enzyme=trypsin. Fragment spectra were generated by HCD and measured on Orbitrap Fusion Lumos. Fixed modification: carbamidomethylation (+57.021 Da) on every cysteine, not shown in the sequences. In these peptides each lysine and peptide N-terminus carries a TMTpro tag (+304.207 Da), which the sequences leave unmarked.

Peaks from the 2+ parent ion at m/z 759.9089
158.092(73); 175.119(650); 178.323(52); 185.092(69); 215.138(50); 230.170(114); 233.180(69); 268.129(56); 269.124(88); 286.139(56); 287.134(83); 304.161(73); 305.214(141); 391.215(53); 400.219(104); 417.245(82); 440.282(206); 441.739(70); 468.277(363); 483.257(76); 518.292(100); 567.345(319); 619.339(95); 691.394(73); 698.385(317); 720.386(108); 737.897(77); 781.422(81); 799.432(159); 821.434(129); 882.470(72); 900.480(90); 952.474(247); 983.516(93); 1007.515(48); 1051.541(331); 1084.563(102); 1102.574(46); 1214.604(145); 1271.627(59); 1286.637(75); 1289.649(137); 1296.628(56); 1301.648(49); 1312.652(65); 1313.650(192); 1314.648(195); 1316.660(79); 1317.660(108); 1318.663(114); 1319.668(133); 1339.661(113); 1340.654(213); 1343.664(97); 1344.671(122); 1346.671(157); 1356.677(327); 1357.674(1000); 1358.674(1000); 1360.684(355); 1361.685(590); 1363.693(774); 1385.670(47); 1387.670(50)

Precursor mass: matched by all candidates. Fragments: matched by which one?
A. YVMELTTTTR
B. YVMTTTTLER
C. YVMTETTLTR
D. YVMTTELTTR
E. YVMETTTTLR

Answer B: YVMTTTTLER.

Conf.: almost certain
Peak assignments: [(175.119, "y1"), (468.277, "b1"), (1051.541, "y9"), (567.345, "b2"), (698.385, "b3"), (952.474, "y8"), (440.282, "a1"), (799.432, "b4"), (305.214, "whole tag"), (821.434, "y7"), (720.386, "y6"), (400.219, "y3-NH3"), (1084.563, "b7-H2O"), (518.292, "y4"), (619.339, "y5"), (983.516, "b6-H2O"), (900.480, "b5"), (287.134, "y2-NH3"), (417.245, "y3"), (781.422, "b4-H2O"), (158.092, "y1-NH3"), (304.161, "y2"), (882.470, "b5-H2O"), (1102.574, "b7")]